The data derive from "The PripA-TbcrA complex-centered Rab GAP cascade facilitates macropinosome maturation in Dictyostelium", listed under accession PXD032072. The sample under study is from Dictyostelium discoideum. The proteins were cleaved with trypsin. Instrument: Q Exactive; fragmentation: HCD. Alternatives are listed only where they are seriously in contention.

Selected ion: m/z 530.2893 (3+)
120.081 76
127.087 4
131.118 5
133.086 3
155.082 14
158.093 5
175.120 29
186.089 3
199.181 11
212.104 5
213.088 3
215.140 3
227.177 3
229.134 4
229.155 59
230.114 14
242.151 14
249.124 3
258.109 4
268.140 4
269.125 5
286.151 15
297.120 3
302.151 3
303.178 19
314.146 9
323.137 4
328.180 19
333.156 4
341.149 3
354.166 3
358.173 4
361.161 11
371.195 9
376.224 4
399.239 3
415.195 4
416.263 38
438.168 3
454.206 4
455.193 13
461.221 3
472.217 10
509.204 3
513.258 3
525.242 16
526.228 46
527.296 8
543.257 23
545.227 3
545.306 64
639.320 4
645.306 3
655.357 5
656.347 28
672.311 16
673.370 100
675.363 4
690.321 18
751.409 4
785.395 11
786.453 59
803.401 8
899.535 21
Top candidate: QTQNAFLLQEIQR
How sure: very high, 99%
Modified residues: none; Calculated monoisotopic mass: 1587.8369 Da; Precursor mass error: +5.8 ppm; Intensity explained: 79%; Cleavages seen: 11 of 12; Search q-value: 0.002; Protein match: PH domain-containing protein DDB_G0275795 (DDB_G0275795, Q1ZXL0); Position in protein: 685-697; Organism: Dictyostelium discoideum; Neutral mass: 1587.846 Da; Specificity: one end was not made by the enzyme; Order taken from the database: Q1-T2
Fragment ions: 120.081: immonium F | 158.093: y1-NH3 | 175.120: y1 | 186.089: NA internal | 199.181: LL-CO internal | 212.104: b2-H2O | 213.088: b2-NH3 | 227.177: LL internal | 230.114: b2 | 242.151: LQ internal | 258.109: QE internal | 286.151: y2-NH3 | 303.178: y2 | 314.146: QNA internal | 328.180: y5-H2O++ | 333.156: NAF internal | 341.149: b3-NH3 | 358.173: b3 | 371.195: LQE internal | 399.239: y3-NH3 | 415.195: TQNA internal | 416.263: y3 | 454.206: b4-H2O | 455.193: b4-NH3 | 472.217: b4 | 525.242: b5-H2O | 526.228: b5-NH3 | 527.296: y4-H2O | 543.257: b5 | 545.306: y4 | 655.357: y5-H2O | 672.311: b6-H2O | 673.370: y5 | 690.321: b6 | 785.395: b7-H2O | 786.453: y6 | 803.401: b7 | 899.535: y7